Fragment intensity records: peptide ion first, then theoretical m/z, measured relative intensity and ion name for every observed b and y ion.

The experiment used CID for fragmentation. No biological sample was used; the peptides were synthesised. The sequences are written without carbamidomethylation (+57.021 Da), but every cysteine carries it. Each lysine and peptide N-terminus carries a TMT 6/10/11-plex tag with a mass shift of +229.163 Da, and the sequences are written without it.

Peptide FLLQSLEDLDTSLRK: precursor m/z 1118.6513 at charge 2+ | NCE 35
<pre>
m=376.276 i=13 y1+
m=377.239 i=13 b1+
m=490.323 i=22 b2+
m=531.329 i=3 y7++
m=532.377 i=3 y2+
m=603.407 i=22 b3+
m=645.461 i=3 y3+
m=731.465 i=25 b4+
m=732.493 i=13 y4+
m=817.452 i=6 y12++
m=818.497 i=16 b5+
m=833.541 i=100 y5+
m=873.994 i=1 y13++
m=930.536 i=14 y14++
m=931.581 i=20 b6+
m=948.568 i=12 y6+
m=1060.624 i=29 b7+
m=1061.652 i=81 y7+
m=1175.651 i=68 b8+
m=1176.679 i=45 y8+
m=1288.735 i=13 b9+
m=1305.721 i=17 y9+
m=1403.762 i=59 b10+
m=1418.805 i=12 y10+
m=1504.810 i=3 b11+
m=1505.837 i=23 y11+
m=1633.896 i=7 y12+
m=1746.980 i=9 y13+
m=1860.064 i=7 y14+
m=1861.027 i=10 b14+
</pre>

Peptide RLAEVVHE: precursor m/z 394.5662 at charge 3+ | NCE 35
<pre>
m=148.060 i=9 y1+
m=193.639 i=1 b1++
m=285.119 i=7 y2+
m=342.172 i=2 y6++
m=350.221 i=5 b4++
m=384.188 i=2 y3+
m=399.755 i=10 b5++
m=449.290 i=100 b6++
m=483.256 i=3 y4+
m=517.819 i=56 b7++
m=798.503 i=2 b5+
m=897.572 i=5 b6+
</pre>

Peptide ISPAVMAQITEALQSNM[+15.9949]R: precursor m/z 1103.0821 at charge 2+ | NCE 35
<pre>
m=343.254 i=33 b1+
m=430.286 i=67 b2+
m=598.376 i=67 b4+
m=697.445 i=100 b5+
m=828.485 i=67 b6+
m=835.409 i=33 y7+
m=899.522 i=67 b7+
m=1027.581 i=67 b8+
m=1065.499 i=33 y9+
m=1140.665 i=67 b9+
m=1370.755 i=67 b11+
m=1377.679 i=33 y12+
m=1441.792 i=33 b12+
m=1508.720 i=33 y13+
m=1554.876 i=33 b13+
m=1775.878 i=33 y16+
m=1862.910 i=33 y17+
</pre>

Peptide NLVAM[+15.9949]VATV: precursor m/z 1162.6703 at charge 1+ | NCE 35
<pre>
m=344.213 i=4 b1+
m=457.297 i=16 b2+
m=556.366 i=42 b3+
m=627.403 i=30 b4+
m=706.380 i=2 y7+
m=774.438 i=47 b5+
m=819.464 i=6 y8+
m=873.507 i=82 b6+
m=944.544 i=100 b7+
m=1045.591 i=95 b8+
</pre>

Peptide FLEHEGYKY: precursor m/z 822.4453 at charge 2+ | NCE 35
<pre>
m=377.239 i=37 b1+
m=378.716 i=5 b4++
m=471.748 i=4 b6++
m=490.323 i=33 b2+
m=513.266 i=5 y6++
m=539.339 i=28 y2+
m=577.788 i=1 y7++
m=619.365 i=91 b3+
m=634.330 i=5 y8++
m=702.402 i=13 y3+
m=731.908 i=82 b8++
m=756.424 i=36 b4+
m=759.424 i=98 y4+
m=885.467 i=60 b5+
m=888.466 i=42 y5+
m=942.488 i=11 b6+
m=1025.525 i=100 y6+
m=1105.552 i=18 b7+
m=1154.568 i=34 y7+
m=1267.652 i=33 y8+
</pre>